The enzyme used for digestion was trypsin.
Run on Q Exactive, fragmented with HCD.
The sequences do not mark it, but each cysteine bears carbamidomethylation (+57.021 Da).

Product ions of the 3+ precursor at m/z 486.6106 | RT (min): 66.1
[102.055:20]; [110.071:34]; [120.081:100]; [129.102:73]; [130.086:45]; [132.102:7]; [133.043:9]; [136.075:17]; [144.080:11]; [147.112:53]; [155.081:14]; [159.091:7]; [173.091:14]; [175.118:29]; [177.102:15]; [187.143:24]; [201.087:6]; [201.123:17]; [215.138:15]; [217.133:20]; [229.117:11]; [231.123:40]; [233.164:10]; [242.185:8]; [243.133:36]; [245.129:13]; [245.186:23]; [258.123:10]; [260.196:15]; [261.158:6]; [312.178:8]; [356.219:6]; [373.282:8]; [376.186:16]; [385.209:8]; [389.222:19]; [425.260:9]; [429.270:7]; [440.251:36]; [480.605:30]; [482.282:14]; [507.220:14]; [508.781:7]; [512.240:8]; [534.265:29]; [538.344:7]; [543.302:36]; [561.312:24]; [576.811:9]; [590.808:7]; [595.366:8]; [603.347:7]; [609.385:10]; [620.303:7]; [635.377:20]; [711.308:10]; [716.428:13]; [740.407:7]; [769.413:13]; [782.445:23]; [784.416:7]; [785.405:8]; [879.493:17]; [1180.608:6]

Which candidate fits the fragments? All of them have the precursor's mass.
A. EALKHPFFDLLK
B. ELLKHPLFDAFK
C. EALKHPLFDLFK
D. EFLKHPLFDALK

EALKHPFFDLLK (A). The b and y ions that match come to 10 for A, 4 for B, 6 for C and 2 for D.

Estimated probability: 0.99
Annotation: a1+ (102.055); imm H (110.071); imm F (120.081); y1-H2O+ (129.102); y1-NH3+ (130.086); y1+ (147.112); a2+ (173.091); y3++ (187.143); b2+ (201.087); internal DL-CO (201.123); internal PF-CO (217.133); internal DL (229.117); y2-H2O+ (242.185); internal PF (245.129); y2+ (260.196); y3+ (373.282); internal FDL (376.186); y7++ (440.251); precursor-H2O+++ (480.605); internal PFFD (507.220); y8++ (508.781); b9-H2O++ (534.265); b5-H2O+ (561.312); b10-H2O++ (590.808); internal PFFDL (620.303); y5+ (635.377); y6+ (782.445); y7+ (879.493); b10-H2O+ (1180.608)